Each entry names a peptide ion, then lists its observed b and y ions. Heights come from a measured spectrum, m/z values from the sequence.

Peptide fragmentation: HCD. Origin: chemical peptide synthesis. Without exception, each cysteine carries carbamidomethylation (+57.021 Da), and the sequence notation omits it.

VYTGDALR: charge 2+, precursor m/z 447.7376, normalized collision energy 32
175.1190 22 y1
263.1390 10 b2
288.2030 2 y2
359.2401 30 y3
364.1867 1 b3
474.2671 6 y4
531.2885 27 y5
632.3362 100 y6
795.3995 26 y7

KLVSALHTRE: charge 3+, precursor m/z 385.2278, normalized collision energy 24
242.1863 4 b2
271.6377 37 y4^2
304.1616 3 y2
328.1797 9 y5^2
341.2547 1 b3
363.6983 11 y6^2
375.2371 5 b7^2
405.2092 38 y3
407.2143 56 y7^2
456.7485 100 y8^2
499.3239 13 b5
513.2905 81 y9^2
542.2681 39 y4
612.4079 6 b6
655.3522 7 y5
726.3893 6 y6
813.4213 23 y7
912.4897 1 y8

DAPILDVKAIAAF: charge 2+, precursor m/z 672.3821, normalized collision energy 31
166.0863 100 y1
187.0713 15 b2
237.1234 56 y2
284.1241 61 b3
308.1605 10 y3
360.2262 3 y7^2
397.2082 31 b4
421.2445 5 y4
462.2635 2 b9^2
492.2816 4 y5
510.2922 17 b5
579.3501 91 y11^2
620.3766 22 y6
625.3192 10 b6
719.4450 23 y7
724.3876 15 b7
834.4720 43 y8
852.4825 3 b8
923.5197 25 b9
947.5560 65 y9
1036.6038 16 b10
1060.6401 13 y10
1107.6409 12 b11
1157.6929 4 y11
1178.6780 4 b12

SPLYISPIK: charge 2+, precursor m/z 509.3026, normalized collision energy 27
147.1128 13 y1
185.0921 41 b2
260.1969 2 y2
298.1761 34 b3
357.2496 19 y3
417.2602 6 y7^2
444.2816 30 y4
461.2395 17 b4
465.7866 83 y8^2
557.3657 54 y5
574.3235 9 b5
661.3555 4 b6
720.4291 100 y6
758.4083 2 b7
833.5131 71 y7
871.4924 4 b8
930.5659 4 y8

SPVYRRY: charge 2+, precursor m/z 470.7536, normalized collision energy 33
182.0812 25 y1
185.0921 100 b2
284.1605 22 b3
329.1770 5 y4^2
338.1823 35 y2
378.7112 10 y5^2
380.2166 73 b6^2
427.2376 80 y6^2
494.2834 18 y3
603.3250 18 b5
657.3467 18 y4
756.4152 12 y5

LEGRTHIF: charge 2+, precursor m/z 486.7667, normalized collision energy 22
166.0863 3 y1
243.1339 7 b2
279.1703 15 y2
347.6852 21 b6^2
365.7034 13 y6^2
404.2272 100 b7^2
430.2247 5 y7^2
557.3042 1 b5
694.3631 45 b6
730.3995 15 y6
807.4471 3 b7
859.4421 5 y7

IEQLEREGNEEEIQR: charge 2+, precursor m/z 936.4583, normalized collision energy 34
175.1190 100 y1
243.1339 35 b2
303.1775 21 y2
371.1925 61 b3
416.2616 50 y3
484.2766 7 b4
545.3042 46 y4
630.3024 70 y10^2
664.3099 7 b11^2
674.3468 35 y5
694.8237 4 y11^2
728.8312 5 b12^2
751.3657 8 y12^2
769.4203 16 b6
803.3893 10 y6
815.3950 80 y13^2
879.9163 7 y14^2
898.4629 15 b7
917.4323 8 y7
955.4843 6 b8
974.4537 55 y8
1069.5272 9 b9
1103.4963 41 y9
1198.5698 24 b10
1327.6124 30 b11
1456.6550 53 b12
1569.7391 16 b13
1697.7977 18 b14